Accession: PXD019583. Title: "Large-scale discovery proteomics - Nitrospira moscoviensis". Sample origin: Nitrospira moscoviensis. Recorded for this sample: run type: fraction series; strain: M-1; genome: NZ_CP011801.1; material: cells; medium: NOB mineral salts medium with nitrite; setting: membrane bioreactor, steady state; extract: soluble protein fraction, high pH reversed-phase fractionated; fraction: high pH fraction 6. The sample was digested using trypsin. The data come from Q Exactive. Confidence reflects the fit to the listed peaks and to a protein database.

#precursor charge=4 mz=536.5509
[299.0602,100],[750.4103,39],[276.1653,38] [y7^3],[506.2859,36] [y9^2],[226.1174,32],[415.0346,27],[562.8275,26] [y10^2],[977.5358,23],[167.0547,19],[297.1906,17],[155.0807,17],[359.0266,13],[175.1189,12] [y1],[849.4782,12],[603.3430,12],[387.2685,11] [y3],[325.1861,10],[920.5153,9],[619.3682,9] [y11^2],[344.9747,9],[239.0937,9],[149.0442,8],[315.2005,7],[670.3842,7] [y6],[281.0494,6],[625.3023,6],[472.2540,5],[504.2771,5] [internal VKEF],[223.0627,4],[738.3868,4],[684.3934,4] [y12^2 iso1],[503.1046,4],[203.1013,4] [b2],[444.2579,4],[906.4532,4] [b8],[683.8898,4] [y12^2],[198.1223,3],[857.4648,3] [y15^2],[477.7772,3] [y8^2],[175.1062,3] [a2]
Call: TTVKEFAELIGQRPADIVR
Match probability: 99%
Chemical formula: C95H159N27O29
Calculated mass: 2142.1797 Da
Explained intensity: 30%
Backbone bonds with an ion: 11 of 18
Taxon: Nitrospira moscoviensis
Precursor neutral mass: 2142.174 Da